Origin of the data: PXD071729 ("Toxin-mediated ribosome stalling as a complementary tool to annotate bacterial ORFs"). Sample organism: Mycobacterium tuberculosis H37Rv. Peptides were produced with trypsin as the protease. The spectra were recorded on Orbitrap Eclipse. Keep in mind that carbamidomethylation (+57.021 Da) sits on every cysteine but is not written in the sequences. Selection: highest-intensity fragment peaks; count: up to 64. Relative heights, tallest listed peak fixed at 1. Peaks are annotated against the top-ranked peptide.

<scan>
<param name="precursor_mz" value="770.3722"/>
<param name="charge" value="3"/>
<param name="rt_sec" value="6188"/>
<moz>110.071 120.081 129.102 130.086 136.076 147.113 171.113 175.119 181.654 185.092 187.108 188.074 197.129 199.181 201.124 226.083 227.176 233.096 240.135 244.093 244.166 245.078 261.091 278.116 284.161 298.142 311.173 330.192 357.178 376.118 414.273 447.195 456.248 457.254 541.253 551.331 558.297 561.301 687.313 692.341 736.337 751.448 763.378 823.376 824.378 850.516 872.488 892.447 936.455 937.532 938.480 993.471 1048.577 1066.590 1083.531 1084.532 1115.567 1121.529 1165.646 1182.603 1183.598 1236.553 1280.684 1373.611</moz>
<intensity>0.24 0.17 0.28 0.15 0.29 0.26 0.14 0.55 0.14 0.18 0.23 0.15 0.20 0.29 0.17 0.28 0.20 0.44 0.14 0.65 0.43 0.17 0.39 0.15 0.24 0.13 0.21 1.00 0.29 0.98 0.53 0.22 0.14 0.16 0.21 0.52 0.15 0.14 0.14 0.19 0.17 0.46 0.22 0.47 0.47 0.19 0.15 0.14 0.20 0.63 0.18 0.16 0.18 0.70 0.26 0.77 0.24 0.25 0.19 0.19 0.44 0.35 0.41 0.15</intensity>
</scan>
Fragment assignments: y1 (175.119) | y5 (561.301) | y6 (692.341) | y7 (763.378) | y9 (993.471) | y10 (1121.529) | y11 (1236.553) | y12 (1373.611) | y12²⁺ (687.313) | b2 (171.113) | b5-H2O (456.248) | a3 (244.166) | immonium H (110.071) | immonium Y (136.076)
Matches:
1. LGTTTVYVTHDQTEAMTLGDR (probable)
Mods: none; Chemical formula: C97H157N27O36S; Precursor error: -2.5 ppm; Intensity explained: 18%; Cleavages seen: 9 of 20; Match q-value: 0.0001; Stretches of unproven order: L1-G2, T3-T9, T13-E14, T17-D20
Looks chimeric with: MEDVESVSLHGPLK [z=2] - y1 (147.113) | b2 (261.091) | b3 (376.118) | y4 (414.273) | y5 (551.331) | y7 (751.448) | y8 (850.516) | y10 (1066.590) | y12 (1280.684)